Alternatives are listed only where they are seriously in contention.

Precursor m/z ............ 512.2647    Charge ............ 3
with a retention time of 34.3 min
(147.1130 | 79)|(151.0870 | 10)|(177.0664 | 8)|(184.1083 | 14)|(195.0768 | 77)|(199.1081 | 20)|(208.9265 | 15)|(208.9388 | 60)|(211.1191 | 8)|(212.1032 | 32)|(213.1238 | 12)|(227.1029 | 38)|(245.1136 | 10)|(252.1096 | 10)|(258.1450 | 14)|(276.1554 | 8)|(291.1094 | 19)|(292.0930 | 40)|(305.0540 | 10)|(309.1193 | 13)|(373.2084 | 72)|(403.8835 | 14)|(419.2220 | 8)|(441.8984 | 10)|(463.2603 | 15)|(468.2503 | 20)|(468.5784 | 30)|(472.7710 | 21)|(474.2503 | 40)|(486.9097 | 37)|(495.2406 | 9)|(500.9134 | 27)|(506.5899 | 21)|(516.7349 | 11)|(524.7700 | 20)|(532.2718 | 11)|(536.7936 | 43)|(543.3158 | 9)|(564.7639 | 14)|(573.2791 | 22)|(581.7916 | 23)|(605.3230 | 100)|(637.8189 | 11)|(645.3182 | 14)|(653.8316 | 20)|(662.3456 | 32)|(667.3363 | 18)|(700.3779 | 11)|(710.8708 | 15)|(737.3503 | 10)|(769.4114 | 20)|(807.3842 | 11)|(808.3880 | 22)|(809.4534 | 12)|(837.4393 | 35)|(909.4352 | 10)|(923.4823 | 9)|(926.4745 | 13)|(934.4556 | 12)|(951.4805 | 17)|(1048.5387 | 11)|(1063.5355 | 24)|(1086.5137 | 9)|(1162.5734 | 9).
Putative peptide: NPNHFRPEGLPEK, 99%
Modifications: none | Elemental formula: C68H103N21O20 | Theoretical neutral mass: 1533.7688 Da | Mass error: +2.2 ppm | Intensity explained: 55% | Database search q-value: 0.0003 | Source protein: Serum amyloid A-4 protein (Saa4, P31532) | Taxon: Mus musculus | Neutral mass: 1533.772 Da | Residues the ladder does not order: P7-E8, G9-L10
Fragment annotation: 147.11 [y1]; 184.11 [a2]; 195.08 [b2-NH3]; 199.11 [int. PE-CO]; 212.10 [b2]; 227.10 [int. PE]; 252.11 [int. NH]; 258.15 [y2-H2O]; 276.16 [y2]; 309.12 [b3-NH3]; 373.21 [y3]; 403.88 [y10^3]; 441.90 [y11^3]; 463.26 [y8^2]; 474.25 [y12^3]; 506.59 [prec-NH3^3]; 516.73 [b9-NH3^2]; 536.79 [y9^2]; 543.32 [y5]; 573.28 [b10-NH3^2]; 581.79 [b10^2]; 605.32 [y10^2]; 653.83 [y11-NH3^2]; 662.35 [y11^2]; 710.87 [y12^2]; 769.41 [y7]; 1162.57 [b10]

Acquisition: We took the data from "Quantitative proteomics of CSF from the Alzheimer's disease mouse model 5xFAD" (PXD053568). Sampled organism(s): Mus musculus. Recorded for this sample: material: cerebrospinal fluid. Digest: trypsin. Acquisition: HCD on Q Exactive HF.